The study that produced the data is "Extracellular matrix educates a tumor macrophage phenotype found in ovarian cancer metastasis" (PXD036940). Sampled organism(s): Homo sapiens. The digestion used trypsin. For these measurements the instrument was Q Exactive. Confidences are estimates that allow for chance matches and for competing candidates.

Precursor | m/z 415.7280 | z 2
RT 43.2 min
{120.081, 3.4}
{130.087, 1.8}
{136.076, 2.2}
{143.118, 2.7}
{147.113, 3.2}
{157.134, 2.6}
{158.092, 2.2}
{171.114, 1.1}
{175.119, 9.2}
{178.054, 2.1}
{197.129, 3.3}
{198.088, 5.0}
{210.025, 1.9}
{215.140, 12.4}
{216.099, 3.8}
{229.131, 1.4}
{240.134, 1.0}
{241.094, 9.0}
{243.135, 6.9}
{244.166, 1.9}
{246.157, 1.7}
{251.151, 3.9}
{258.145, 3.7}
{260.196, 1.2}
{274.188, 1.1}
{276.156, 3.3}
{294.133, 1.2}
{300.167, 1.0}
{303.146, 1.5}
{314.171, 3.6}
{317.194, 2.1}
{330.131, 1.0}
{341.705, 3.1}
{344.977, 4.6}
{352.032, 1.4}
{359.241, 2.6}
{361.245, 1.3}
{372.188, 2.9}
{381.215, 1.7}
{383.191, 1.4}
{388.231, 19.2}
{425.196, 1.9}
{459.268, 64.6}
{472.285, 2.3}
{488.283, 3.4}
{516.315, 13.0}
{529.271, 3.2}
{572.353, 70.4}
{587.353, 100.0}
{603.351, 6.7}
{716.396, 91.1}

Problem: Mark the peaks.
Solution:
m/z 175.119: y1+ +R
m/z 274.188: y2+ +V
m/z 388.231: y4+ +GG
m/z 459.268: y5+ +A
m/z 572.353: y6+ +L
m/z 372.188: b4+
m/z 158.092: y1-NH3+
m/z 241.094: b3-H2O+
m/z 240.134: internal GSL-H2O
m/z 258.145: internal GSL

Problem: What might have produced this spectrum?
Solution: NGSLAGGVR (99%)